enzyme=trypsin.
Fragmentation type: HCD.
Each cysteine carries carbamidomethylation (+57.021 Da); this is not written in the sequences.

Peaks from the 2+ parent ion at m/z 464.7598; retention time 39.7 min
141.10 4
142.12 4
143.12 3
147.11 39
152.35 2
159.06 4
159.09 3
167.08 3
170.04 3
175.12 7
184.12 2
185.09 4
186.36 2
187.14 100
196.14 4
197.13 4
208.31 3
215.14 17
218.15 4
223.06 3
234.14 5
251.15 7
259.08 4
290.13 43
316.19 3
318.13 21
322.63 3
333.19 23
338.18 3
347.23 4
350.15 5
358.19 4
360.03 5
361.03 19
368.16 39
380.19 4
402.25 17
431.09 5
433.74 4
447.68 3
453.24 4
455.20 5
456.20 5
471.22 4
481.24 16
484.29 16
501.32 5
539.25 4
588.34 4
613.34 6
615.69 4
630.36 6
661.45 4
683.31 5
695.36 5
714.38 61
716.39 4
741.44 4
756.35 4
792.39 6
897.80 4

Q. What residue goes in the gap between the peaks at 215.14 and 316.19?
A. The spacing comes out at 101.05. That corresponds to threonine (T), residue mass 101.05.

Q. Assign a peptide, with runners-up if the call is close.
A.
1. TLTEHLSK	0.99

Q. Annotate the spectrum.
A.
147.11 y1
187.14 a2
197.13 b2-H2O
215.14 b2
234.14 y2
251.15 int HL
316.19 b3
338.18 int HLS
347.23 y3
350.15 int TEH-H2O
368.16 int TEH
380.19 int EHL
481.24 int LTEH
484.29 y4
613.34 y5
714.38 y6

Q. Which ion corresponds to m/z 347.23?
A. The peak at m/z 347.23 is the ion y3, which here means the last 3 residues (LSK), charge 1+.

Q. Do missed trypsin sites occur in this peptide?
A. Missed cleavages: none.